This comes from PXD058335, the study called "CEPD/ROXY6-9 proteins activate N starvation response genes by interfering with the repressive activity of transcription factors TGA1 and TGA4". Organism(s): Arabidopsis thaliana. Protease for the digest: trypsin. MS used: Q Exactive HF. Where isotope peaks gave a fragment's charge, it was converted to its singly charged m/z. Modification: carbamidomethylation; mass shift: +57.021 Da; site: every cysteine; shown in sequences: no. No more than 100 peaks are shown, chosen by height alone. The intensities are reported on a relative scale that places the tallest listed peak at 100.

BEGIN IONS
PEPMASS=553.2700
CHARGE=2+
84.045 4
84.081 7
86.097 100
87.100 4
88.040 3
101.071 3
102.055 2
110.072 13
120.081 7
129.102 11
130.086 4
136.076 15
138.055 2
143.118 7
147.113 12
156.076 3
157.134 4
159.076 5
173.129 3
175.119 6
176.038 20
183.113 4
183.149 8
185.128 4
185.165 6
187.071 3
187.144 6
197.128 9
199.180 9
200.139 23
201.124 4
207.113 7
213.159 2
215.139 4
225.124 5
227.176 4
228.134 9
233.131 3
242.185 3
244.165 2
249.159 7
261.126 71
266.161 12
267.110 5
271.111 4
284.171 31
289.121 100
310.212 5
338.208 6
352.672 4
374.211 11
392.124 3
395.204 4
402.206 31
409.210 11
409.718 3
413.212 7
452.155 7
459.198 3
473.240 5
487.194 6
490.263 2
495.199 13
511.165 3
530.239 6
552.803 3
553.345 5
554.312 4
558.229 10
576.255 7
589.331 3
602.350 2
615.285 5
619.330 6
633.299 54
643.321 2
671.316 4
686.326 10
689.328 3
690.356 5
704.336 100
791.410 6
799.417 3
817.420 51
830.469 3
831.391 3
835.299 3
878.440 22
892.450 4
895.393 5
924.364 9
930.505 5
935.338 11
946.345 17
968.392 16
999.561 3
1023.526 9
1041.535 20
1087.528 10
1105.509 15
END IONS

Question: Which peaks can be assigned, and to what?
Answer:
imm(E-H2O): 84.05
imm(K-NH3): 84.08
imm(L/I): 86.10
imm(L/I) 13C: 87.10
imm(E): 102.06
imm(H): 110.07
y1-H2O+: 129.10
y1-NH3+: 130.09
imm(Y): 136.08
y1+: 147.11
internal LA-CO: 157.13
b1+: 176.04
internal LA: 185.13
internal IL-CO: 199.18
b2-CH4SO+: 225.12
internal IL: 227.18
a2+: 261.13
y2-H2O+: 266.16
internal EH: 267.11
b2-H2O+: 271.11
y2+: 284.17
b2+: 289.12
b3-CH4SO+: 338.21
y6++: 352.67
a3+: 374.21
y3-H2O+: 395.20
b3+: 402.21
y7++: 409.21
y3+: 413.21
b4+: 473.24
internal GYEH: 487.19
y5-H2O+: 615.29
y5+: 633.30
y6-H2O+: 686.33
y6+: 704.34
y7-H2O+: 799.42
y7+: 817.42
y8+: 930.51

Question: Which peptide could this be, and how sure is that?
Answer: (fo)-M(ox)ILAGYEHK
Confidence: fairly confident
Next best: n/a